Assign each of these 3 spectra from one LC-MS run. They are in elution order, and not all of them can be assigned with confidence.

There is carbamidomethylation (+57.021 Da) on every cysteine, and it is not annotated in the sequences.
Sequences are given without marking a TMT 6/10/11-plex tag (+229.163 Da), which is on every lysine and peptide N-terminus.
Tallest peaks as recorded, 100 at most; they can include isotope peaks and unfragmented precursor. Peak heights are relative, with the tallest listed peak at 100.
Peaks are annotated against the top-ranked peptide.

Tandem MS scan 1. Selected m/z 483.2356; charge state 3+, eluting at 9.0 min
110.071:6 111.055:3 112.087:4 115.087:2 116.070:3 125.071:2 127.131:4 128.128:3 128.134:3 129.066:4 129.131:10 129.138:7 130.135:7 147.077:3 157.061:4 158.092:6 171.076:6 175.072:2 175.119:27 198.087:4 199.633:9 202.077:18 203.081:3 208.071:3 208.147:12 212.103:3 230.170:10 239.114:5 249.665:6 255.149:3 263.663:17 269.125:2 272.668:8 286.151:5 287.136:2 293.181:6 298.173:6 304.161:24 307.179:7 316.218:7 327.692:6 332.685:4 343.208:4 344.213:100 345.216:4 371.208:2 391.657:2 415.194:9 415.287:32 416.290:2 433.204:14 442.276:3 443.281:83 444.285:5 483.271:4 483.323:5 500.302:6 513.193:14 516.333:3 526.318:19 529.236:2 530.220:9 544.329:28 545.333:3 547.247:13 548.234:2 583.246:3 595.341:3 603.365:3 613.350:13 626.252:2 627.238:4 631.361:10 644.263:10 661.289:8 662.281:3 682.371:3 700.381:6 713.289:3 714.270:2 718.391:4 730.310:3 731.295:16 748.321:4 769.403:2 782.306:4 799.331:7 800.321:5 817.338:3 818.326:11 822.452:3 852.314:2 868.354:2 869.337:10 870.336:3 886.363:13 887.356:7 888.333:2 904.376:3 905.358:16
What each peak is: 175.119 y_1 +R, 304.161 y_2 +E, 433.204 y_3 +E, 547.247 y_4 +N, 661.289 y_5 +N, 748.321 y_6 +S, 817.338 y_7 +S(-18.01), 904.376 y_8 +S, 344.213 b_1 +N, 443.281 b_2 +V, 544.329 b_3 +T, 631.361 b_4 +S, 700.381 b_5 +S(-18.01), 158.092 y_1-NH3, 286.151 y_2-H2O, 287.136 y_2-NH3, 415.194 y_3-H2O, 529.236 y_4-H2O, 530.220 y_4-NH3, 644.263 y_5-NH3, 730.310 y_6-H2O, 731.295 y_6-NH3, 799.331 y_7-H2O, 800.321 y_7-NH3, 886.363 y_8-H2O, 887.356 y_8-NH3, 526.318 b_3-H2O, 613.350 b_4-H2O, 682.371 b_5-H2O, 769.403 b_6-H2O, 316.218 a_1, 415.287 a_2, 516.333 a_3, 603.365 a_4, 129.066 int(SS(-18.01)-CO), 157.061 int(SS(-18.01)), 112.087 immonium R-NH3, 230.170 cleaved tag, 127.131 tag reporter, 128.128 tag reporter, 128.134 tag reporter, 129.131 tag reporter, 129.138 tag reporter, 130.135 tag reporter, 345.216 b_1 isotope, 416.290 a_2 isotope, 444.285 b_2 isotope, 545.333 b_3 isotope
Leading candidate: NVTSS(-18.01)SNNEER [0.45]; alternatively NVTS(-18.01)SSNNEER [0.35]; alternatively anything else [0.20]
These differ only in where the modification sits.

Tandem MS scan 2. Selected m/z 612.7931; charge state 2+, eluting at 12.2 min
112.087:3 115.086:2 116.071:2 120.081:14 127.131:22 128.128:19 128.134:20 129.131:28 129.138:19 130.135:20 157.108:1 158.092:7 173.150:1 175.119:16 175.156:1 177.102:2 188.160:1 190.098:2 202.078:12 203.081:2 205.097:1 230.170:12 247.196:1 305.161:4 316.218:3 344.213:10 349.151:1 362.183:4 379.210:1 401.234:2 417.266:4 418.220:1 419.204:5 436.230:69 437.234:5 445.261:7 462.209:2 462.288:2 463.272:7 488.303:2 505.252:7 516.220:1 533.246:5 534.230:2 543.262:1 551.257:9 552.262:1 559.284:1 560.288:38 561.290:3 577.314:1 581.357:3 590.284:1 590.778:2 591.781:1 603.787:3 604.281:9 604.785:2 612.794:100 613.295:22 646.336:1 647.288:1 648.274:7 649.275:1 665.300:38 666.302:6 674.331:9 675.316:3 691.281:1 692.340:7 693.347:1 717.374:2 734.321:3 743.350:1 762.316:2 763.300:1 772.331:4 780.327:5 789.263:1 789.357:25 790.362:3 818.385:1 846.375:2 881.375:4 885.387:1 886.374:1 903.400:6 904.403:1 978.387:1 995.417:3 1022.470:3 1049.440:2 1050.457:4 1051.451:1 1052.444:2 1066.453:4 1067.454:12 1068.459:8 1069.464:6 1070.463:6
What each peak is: 175.119 y_1 +R, 379.210 y_3 +GF, 436.230 y_4 +G, 551.257 y_5 +N(+0.98), 665.300 y_6 +N, 780.327 y_7 +N(+0.98), 881.375 y_8 +T, 344.213 b_1 +N, 445.261 b_2 +T, 560.288 b_3 +N(+0.98), 674.331 b_4 +N, 789.357 b_5 +N(+0.98), 846.375 b_6 +G, 903.400 b_7 +G, 157.108 y_1-H2O, 158.092 y_1-NH3, 305.161 y_2-NH3, 362.183 y_3-NH3, 418.220 y_4-H2O, 419.204 y_4-NH3, 534.230 y_5-NH3, 648.274 y_6-NH3, 763.300 y_7-NH3, 543.262 b_3-NH3, 772.331 b_5-NH3, 885.387 b_7-H2O, 886.374 b_7-NH3, 316.218 a_1, 417.266 a_2, 646.336 a_4, 818.385 a_6, 603.787 parent-H2O 2+, 604.281 parent-NH3 2+, 612.794 parent 2+, 177.102 int(GF-CO), 205.097 int(GF), 112.087 immonium R-NH3, 120.081 immonium F, 230.170 cleaved tag, 127.131 tag reporter, 128.128 tag reporter, 128.134 tag reporter, 129.131 tag reporter, 129.138 tag reporter, 130.135 tag reporter, 437.234 y_4 isotope, 552.262 y_5 isotope, 561.290 b_3 isotope, 604.785 parent-NH3 2+ isotope, 613.295 parent 2+ isotope, 649.275 y_6-NH3 isotope, 666.302 y_6 isotope, 790.362 b_5 isotope, 904.403 b_7 isotope
Leading candidate: NTN(+0.98)NN(+0.98)GGFR [0.99]
Error: -1.4 ppm

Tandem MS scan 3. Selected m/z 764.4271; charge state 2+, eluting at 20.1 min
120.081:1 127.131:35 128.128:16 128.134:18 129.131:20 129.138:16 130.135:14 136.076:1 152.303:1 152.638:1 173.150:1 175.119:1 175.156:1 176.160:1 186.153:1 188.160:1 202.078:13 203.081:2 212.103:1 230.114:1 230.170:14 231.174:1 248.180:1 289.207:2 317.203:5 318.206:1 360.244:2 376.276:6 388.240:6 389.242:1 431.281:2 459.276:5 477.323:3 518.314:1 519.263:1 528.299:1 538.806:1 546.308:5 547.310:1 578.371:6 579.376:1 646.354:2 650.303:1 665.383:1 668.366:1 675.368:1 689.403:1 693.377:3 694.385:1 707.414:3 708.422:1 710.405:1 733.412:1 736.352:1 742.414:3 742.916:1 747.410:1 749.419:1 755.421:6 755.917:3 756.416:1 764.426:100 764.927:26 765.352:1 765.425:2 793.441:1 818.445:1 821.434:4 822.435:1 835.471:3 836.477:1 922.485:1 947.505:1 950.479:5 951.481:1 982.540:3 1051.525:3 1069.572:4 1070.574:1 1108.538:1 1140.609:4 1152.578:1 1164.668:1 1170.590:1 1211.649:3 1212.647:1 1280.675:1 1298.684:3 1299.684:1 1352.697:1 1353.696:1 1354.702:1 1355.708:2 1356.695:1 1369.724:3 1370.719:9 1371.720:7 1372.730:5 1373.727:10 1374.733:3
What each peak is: 376.276 y_1 +K, 477.323 y_2 +T, 578.371 y_3 +T, 707.414 y_4 +E, 835.471 y_5 +Q, 982.540 y_6 +F, 1069.572 y_7 +S, 1140.609 y_8 +A, 1211.649 y_9 +A, 317.203 b_1 +S, 388.240 b_2 +A, 459.276 b_3 +A, 546.308 b_4 +S, 693.377 b_5 +F, 821.434 b_6 +Q, 950.479 b_7 +E, 1051.525 b_8 +T, 1152.578 b_9 +T, 689.403 y_4-H2O, 818.445 y_5-NH3, 528.299 b_4-H2O, 675.368 b_5-H2O, 289.207 a_1, 360.244 a_2, 431.281 a_3, 518.314 a_4, 665.383 a_5, 793.441 a_6, 922.485 a_7, 755.421 parent-H2O 2+, 764.426 parent 2+, 212.103 int(AAS-H2O), 230.114 int(AAS), 120.081 immonium F, 230.170 cleaved tag, 127.131 tag reporter, 128.128 tag reporter, 128.134 tag reporter, 129.131 tag reporter, 129.138 tag reporter, 130.135 tag reporter, 231.174 cleaved tag isotope, 318.206 b_1 isotope, 389.242 b_2 isotope, 547.310 b_4 isotope, 579.376 y_3 isotope, 694.385 b_5 isotope, 708.422 y_4 isotope, 755.917 parent-H2O 2+ isotope, 756.416 parent-H2O 2+ 2nd isotope, 764.927 parent 2+ isotope, 765.425 parent 2+ 2nd isotope, 822.435 b_6 isotope, 836.477 y_5 isotope, 951.481 b_7 isotope, 1070.574 y_7 isotope, 1212.647 y_9 isotope
Leading candidate: SAASFQETTK [0.99]
Error: +3.3 ppm; Termini: one end was not made by the enzyme

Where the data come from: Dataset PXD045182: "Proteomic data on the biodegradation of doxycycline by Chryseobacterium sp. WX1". Organism of origin: Chryseobacterium sp. P567. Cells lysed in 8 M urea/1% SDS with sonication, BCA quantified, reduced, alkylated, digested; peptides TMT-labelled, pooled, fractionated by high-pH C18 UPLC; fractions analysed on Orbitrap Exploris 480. Sample conditions: strain: WX1; material: cells; time: 24 h; medium: doxycycline degradation medium. Digest: trypsin. The measurements used Orbitrap Exploris 480 as the mass spectrometer and HCD for fragmentation.